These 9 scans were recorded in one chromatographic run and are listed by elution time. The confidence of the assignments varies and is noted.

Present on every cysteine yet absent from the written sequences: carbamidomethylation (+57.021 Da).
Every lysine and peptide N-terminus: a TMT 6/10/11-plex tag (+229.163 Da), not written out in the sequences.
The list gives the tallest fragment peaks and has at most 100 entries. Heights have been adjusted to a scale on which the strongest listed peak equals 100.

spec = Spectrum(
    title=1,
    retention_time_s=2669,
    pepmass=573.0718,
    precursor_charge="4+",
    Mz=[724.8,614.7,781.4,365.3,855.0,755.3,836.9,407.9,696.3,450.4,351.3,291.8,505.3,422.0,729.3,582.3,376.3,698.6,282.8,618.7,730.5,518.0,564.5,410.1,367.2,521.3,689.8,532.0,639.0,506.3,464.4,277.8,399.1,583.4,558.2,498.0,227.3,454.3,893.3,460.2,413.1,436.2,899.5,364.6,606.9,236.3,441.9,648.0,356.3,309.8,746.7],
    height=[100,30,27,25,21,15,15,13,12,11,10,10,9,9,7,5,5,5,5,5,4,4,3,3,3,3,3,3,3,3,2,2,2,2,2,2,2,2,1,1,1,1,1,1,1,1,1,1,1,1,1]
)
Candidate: unassigned

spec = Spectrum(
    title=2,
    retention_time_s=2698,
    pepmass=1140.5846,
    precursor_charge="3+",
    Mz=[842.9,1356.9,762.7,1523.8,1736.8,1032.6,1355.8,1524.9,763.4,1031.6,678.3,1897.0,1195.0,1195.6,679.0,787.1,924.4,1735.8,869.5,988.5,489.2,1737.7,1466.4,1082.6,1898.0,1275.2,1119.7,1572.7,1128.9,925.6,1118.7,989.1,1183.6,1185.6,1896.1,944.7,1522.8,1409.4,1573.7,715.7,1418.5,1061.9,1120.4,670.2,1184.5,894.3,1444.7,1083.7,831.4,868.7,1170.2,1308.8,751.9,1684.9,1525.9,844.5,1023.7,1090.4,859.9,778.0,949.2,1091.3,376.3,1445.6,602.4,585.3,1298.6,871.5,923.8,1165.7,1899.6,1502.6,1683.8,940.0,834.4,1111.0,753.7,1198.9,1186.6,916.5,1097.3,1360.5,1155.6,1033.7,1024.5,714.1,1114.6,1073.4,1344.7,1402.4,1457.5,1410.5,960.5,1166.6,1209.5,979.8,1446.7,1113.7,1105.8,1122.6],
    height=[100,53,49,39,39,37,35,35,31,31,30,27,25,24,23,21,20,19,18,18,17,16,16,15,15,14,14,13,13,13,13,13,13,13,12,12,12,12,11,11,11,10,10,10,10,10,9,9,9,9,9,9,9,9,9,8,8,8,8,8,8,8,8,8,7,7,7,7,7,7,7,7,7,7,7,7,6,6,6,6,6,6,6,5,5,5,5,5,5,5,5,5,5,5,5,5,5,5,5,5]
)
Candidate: LLEGDGGPN[Deamidated]TGGM[Oxidation]GAYCPAPQVSNDLLLK
Confidence: 35%
Not ruled out: LLEGDGGPNTGGM[Oxidation]GAYCPAPQ[Deamidated]VSNDLLLK (25%); LLEGDGGPNTGGM[Oxidation]GAYCPAPQVSNDLLLK at M+1 (10%)
Labelled peaks under the best match: 842.9 (y13++); 762.7 (y12++); 1523.8 (y12); 1736.8 (b16); 1032.6 (b19++); 1355.8 (y10); 1524.9 (y12 isotope); 1031.6 (y7); 678.3 (y10++); 1897.0 (b17); 1195.0 (b22++); 924.4 (y14++); 988.5 (y16++ or b18-H2O++); 489.2 (y2); 1737.7 (b16 isotope); 1466.4 (b27++); 1898.0 (b17 isotope); 1275.2 (y22++); 1118.7 (y19++); 944.7 (y6); 1522.8 (b28++); 1409.4 (y26-H2O++ or b26++); 715.7 (y4); 1418.5 (y26++); 1061.9 (y17++); 868.7 (b16++); 751.9 (b14++); 1684.9 (y13 isotope); 1090.4 (y18++); 859.9 (b16-H2O++); 949.2 (b17++); 376.3 (y1); 602.4 (y3); 585.3 (b3); 1298.6 (b12); 871.5 (b7); 1502.6 (b14); 1683.8 (y13); 940.0 (b17-H2O++); 714.1 (y11++); 1113.7 (y8-NH3)

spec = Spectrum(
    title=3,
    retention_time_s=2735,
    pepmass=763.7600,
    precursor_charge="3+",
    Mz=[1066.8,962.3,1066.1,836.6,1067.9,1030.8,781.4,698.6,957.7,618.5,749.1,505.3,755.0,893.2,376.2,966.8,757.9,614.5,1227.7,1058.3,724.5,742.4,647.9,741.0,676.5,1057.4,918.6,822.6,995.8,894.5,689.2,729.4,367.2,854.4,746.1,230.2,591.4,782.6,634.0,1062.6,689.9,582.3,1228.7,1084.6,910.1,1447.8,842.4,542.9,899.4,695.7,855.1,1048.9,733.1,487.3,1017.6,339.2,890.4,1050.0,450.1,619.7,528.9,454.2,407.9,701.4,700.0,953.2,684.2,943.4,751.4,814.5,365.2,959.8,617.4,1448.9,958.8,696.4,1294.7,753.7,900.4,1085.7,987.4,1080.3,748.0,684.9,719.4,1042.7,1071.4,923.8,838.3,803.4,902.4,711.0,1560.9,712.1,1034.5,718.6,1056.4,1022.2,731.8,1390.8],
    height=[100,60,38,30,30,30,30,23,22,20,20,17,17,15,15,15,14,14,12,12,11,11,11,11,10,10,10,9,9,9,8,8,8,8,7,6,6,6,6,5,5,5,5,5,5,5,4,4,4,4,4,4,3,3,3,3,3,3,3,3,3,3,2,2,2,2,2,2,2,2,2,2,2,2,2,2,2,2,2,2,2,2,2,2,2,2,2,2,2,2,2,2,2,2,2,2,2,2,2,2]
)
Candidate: no peptide assigned

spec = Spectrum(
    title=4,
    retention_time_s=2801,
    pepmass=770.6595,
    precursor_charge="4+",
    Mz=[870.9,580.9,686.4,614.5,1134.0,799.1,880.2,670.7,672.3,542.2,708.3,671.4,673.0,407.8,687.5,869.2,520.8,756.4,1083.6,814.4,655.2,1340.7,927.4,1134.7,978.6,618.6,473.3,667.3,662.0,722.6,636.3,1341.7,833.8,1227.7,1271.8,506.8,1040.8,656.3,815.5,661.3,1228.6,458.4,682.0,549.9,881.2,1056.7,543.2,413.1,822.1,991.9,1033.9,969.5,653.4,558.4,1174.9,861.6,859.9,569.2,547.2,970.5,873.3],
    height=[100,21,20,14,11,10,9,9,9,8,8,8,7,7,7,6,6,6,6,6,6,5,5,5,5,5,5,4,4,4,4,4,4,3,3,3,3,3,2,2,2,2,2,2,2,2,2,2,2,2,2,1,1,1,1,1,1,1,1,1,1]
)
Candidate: GTGLQPGEEELPDIAPPLVTPDEPK, carrying a sodium ion in place of a proton (+21.982 Da) at an undetermined site
Confidence: 40%
Not ruled out: none in contention
Labelled peaks: 870.9 (y14++ or b15-H2O++); 686.4 (b5); 614.5 (b10++); 1134.0 (b20++); 880.2 (b15++); 670.7 (b11++); 407.8 (y5++); 687.5 (b5 isotope); 814.4 (y5); 1340.7 (b11); 473.3 (y2); 1341.7 (b11 isotope); 1227.7 (b10); 815.5 (y5 isotope); 1228.6 (b10 isotope); 458.4 (y6++)

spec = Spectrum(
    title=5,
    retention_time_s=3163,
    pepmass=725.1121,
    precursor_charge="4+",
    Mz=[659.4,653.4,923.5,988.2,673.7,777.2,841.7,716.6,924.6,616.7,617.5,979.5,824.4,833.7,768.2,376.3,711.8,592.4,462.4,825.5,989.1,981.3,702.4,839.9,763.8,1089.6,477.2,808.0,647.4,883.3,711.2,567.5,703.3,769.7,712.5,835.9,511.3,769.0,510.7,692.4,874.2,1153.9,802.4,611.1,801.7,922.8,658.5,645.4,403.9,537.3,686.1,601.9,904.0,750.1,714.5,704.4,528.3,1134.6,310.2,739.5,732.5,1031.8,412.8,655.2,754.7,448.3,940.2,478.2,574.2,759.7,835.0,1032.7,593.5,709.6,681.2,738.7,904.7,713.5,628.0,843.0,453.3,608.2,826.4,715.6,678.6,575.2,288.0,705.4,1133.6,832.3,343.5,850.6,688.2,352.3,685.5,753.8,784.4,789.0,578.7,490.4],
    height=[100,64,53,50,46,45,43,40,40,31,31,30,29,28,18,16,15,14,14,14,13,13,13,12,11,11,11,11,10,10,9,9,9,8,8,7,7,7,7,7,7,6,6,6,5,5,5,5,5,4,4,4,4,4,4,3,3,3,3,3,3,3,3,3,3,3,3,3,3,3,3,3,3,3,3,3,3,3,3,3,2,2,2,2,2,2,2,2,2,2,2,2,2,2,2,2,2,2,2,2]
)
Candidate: TYNTDVPLVLMNSFNTDEDTK + a sodium ion in place of a proton (+21.982 Da) (site open)
Confidence: 90%
Not ruled out: none in contention
From protein: UTP--glucose-1-phosphate uridylyltransferase (UGP2, Q16851) | Species: Homo sapiens
Labelled peaks: 923.5 (b6); 988.2 (y15++); 673.7 (b10++); 777.2 (y11++); 924.6 (b6 isotope); 824.4 (b5); 833.7 (y12++); 376.3 (y1); 711.8 (y10++); 592.4 (y3); 462.4 (b6++); 825.5 (b5 isotope); 702.4 (y10-H2O++); 477.2 (y2); 883.3 (y13++); 567.5 (b8++); 478.2 (y2 isotope); 593.5 (y3 isotope); 608.2 (b3); 1133.6 (b8)

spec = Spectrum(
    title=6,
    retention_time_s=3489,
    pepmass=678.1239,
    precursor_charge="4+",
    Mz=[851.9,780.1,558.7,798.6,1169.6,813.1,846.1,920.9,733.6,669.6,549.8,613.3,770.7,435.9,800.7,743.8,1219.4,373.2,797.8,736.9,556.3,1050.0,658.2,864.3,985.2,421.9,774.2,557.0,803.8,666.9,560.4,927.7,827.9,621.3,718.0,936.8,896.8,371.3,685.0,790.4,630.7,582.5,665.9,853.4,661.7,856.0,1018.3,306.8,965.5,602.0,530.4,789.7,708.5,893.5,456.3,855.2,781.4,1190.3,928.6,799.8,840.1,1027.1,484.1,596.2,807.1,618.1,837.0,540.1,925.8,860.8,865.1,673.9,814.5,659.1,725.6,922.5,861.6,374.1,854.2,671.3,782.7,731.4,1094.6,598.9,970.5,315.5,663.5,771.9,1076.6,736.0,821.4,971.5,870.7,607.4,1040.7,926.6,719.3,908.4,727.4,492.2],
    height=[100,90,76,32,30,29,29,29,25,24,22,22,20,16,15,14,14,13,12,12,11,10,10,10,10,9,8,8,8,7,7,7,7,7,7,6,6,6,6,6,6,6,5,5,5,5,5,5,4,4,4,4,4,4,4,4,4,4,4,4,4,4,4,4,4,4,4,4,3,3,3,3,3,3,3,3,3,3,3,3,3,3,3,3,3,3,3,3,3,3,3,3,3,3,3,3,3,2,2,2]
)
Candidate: unassigned

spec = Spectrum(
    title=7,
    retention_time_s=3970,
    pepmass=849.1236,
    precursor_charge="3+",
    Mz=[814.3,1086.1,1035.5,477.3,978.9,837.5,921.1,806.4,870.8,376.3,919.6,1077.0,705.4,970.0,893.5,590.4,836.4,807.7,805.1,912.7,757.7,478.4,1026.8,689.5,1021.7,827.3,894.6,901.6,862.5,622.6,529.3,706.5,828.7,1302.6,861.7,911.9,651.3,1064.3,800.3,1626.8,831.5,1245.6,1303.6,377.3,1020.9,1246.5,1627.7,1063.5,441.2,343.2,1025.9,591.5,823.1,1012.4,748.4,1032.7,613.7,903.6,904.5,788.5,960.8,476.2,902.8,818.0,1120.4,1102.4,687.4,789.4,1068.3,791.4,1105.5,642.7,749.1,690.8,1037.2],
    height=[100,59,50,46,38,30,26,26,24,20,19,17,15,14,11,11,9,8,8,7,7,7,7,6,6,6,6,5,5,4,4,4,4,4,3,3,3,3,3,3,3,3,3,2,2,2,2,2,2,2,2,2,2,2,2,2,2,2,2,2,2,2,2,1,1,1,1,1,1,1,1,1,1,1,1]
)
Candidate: IWCFGPDGT[Dehydrated]GPNILTDITK
Confidence: 75%
Not ruled out: IWCFGPD[Dehydrated]GTGPNILTDITK (10%)
Positional isomers that this scan does not fully resolve.
From protein: Elongation factor 2 (EEF2, P13639) | Species: Homo sapiens
Labelled peaks under the best match: 814.3 (b13++); 1035.5 (b17++); 477.3 (y2); 978.9 (b16++); 921.1 (b15++); 806.4 (y5); 870.8 (b14++); 376.3 (y1); 919.6 (y6); 1077.0 (b18-H2O++ or b18-NH3++); 705.4 (y4); 970.0 (b16-H2O++ or b16-NH3++); 893.5 (b5); 590.4 (y3); 836.4 (b4); 757.7 (b12++); 478.4 (y2 isotope); 689.5 (b3); 894.6 (b5 isotope); 901.6 (y6-H2O); 622.6 (y9++); 529.3 (b2); 706.5 (y4 isotope); 1302.6 (b10); 911.9 (b15-H2O++); 1626.8 (b13); 1245.6 (b9); 1303.6 (b10 isotope); 377.3 (y1 isotope); 1246.5 (b9 isotope); 1627.7 (b13 isotope); 343.2 (b1); 591.5 (y3 isotope); 1032.7 (y7)

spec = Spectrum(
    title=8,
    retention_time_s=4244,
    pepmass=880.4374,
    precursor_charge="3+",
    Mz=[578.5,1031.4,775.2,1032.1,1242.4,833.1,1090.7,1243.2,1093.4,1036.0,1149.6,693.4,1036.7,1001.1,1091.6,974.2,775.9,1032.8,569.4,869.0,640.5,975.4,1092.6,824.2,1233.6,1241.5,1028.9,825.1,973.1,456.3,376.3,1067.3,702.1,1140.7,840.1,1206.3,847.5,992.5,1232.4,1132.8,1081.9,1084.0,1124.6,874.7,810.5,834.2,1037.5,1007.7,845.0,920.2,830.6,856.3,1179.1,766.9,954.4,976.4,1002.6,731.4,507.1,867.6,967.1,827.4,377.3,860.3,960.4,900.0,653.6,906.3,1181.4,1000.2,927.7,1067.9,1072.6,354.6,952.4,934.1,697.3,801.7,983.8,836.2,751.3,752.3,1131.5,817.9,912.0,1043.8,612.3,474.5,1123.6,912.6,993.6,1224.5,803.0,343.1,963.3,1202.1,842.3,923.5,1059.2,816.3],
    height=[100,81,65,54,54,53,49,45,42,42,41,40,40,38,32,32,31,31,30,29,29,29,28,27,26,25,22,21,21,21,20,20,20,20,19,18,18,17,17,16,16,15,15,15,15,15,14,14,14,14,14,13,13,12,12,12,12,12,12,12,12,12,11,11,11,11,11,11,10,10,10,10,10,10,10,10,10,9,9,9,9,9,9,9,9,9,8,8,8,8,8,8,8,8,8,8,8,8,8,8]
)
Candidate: LLLAGYDDFNCNIWDAMK with a sodium ion in place of a proton (+21.982 Da) (unlocalised)
Confidence: 90%
Not ruled out: none in contention
From protein: Guanine nucleotide-binding protein G(I)/G(S)/G(T) subunit beta-2 (GNB2, P62879) | Species: Homo sapiens
Labelled peaks: 578.5 (y3); 1031.4 (b15++); 775.2 (y10++); 833.1 (y11++); 1090.7 (b8); 1036.0 (y15++); 1091.6 (b8 isotope); 569.4 (b3); 640.5 (b4); 456.3 (b2); 376.3 (y1); 1067.3 (b16++); 702.1 (y9++); 1132.8 (b17++); 1072.6 (b8-H2O)

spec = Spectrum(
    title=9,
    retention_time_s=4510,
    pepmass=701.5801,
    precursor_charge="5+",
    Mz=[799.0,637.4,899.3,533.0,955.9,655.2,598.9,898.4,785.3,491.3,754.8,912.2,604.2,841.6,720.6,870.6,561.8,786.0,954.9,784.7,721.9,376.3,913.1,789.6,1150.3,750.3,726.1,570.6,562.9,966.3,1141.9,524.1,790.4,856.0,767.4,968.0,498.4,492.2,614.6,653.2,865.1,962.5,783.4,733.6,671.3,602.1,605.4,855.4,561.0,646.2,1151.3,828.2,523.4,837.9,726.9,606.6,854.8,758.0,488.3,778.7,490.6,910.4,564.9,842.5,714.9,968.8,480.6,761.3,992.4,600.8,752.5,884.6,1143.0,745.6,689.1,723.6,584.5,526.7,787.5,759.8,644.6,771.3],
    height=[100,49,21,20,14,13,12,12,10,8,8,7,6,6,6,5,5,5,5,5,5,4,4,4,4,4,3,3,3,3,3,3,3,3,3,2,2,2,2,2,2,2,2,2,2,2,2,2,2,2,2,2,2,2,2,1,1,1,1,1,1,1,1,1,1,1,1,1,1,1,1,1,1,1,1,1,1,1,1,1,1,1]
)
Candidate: HLEGLSEEAIMELNLPTGIPIVYELDK and a sodium ion in place of a proton (+21.982 Da), position not fixed by the fragments
Confidence: 90%
Not ruled out: none in contention
From protein: Phosphoglycerate mutase 1 (PGAM1, P18669) | Species: Homo sapiens
Labelled peaks: 655.2 (b10++); 898.4 (b14++); 785.3 (b12++); 491.3 (y2); 912.2 (y14++); 841.6 (b13++); 954.9 (b15++); 376.3 (y1); 498.4 (b7++); 492.2 (y2 isotope)

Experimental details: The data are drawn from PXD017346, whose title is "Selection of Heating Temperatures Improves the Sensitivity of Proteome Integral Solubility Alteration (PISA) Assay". In terms of species, the sample is from Homo sapiens. Sample details: material: cell line lysate. Enzyme used for proteolysis: trypsin. For these measurements the instrument was Orbitrap Fusion and fragmentation was done by CID. Fragment tolerance: 0.5 m/z.